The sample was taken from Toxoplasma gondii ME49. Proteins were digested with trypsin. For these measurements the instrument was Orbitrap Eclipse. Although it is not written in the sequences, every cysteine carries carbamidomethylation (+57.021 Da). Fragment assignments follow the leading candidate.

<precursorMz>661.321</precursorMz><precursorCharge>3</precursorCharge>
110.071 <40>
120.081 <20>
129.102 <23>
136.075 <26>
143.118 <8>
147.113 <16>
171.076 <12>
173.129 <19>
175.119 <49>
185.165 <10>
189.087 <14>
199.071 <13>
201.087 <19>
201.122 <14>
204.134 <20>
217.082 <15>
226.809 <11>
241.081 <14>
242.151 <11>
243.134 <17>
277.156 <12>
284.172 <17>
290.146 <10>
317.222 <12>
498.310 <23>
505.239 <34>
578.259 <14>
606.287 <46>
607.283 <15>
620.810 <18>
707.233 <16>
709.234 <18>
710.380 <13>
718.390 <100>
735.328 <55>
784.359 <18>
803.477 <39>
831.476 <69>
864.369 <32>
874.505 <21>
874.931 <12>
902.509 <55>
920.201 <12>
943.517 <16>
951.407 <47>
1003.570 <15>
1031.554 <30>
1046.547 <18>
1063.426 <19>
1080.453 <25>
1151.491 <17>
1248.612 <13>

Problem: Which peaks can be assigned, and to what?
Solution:
175.119 → y1
290.146 → y2
505.239 → y4
606.287 → y5
735.328 → y6
864.369 → y7
951.407 → y8
1080.453 → y9
1151.491 → y10
498.310 → b4
718.390 → b6
831.476 → b7
902.509 → b8
1031.554 → b9
1063.426 → y9-17
803.477 → a7
171.076 → TS-18 internal
189.087 → TS internal
199.071 → ES-18 internal
201.087 → AE internal
217.082 → ES internal
242.151 → GLA internal
243.134 → LE internal
136.075 → imm(Y)

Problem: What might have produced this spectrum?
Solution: RLEVYGLAESEETSQDR
Certainty: 0.99
Not ruled out: none found

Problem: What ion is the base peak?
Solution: m/z 718.390 is labelled b6, which refers to the first 6 residues (RLEVYG), charge 1+.

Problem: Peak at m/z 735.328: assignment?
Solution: m/z 735.328 is due to y6, that is, the last 6 residues (ETSQDR), charge 1+.

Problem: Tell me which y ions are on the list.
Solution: y1, y2, y4, y5, y6, y7, y8, y9 and y10.